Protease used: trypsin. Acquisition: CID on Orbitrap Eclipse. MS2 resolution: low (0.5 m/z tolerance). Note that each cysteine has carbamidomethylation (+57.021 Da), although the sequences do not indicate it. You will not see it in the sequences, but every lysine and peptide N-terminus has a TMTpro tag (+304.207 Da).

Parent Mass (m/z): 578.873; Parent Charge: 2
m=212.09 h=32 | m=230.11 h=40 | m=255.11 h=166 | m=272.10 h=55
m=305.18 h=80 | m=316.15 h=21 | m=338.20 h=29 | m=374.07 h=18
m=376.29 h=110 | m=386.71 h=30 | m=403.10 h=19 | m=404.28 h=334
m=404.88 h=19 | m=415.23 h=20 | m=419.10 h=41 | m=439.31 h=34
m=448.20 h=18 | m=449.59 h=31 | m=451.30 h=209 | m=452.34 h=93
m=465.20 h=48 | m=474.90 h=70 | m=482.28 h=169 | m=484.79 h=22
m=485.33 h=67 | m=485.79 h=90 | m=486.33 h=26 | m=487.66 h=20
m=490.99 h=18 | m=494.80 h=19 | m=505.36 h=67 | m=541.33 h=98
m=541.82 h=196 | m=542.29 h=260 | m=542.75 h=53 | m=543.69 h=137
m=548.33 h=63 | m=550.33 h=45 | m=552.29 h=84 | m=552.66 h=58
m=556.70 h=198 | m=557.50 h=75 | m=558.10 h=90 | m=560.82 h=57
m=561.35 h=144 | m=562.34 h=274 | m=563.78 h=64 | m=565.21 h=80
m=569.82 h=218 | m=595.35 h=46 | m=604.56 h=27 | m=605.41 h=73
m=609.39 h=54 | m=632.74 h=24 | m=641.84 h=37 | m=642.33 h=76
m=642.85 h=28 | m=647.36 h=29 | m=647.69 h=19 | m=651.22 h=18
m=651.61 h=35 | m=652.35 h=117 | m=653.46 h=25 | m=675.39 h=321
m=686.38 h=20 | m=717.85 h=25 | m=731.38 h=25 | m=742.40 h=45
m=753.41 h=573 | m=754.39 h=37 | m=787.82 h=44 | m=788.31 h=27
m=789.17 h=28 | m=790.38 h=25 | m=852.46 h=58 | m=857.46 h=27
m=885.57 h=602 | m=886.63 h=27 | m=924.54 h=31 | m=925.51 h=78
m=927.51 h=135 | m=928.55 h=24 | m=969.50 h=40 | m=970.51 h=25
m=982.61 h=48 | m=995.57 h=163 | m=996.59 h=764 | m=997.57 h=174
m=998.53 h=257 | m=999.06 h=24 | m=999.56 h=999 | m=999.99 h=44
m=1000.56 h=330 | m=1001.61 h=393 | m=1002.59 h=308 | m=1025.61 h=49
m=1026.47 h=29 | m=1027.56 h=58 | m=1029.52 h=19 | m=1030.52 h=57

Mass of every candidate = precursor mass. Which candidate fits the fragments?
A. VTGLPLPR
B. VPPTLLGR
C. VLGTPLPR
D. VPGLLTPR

A, that is, VTGLPLPR.

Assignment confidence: very high, 99%
Fragment matches: 272.10 [y2], 482.28 [y4], 595.35 [y5], 652.35 [y6], 753.41 [y7], 404.28 [b1], 505.36 [b2], 562.34 [b3], 675.39 [b4], 885.57 [b6], 982.61 [b7], 255.11 [y2-NH3], 376.29 [a1], 569.82 [p-H2O^2], 653.46 [y6+i], 886.63 [b6+i]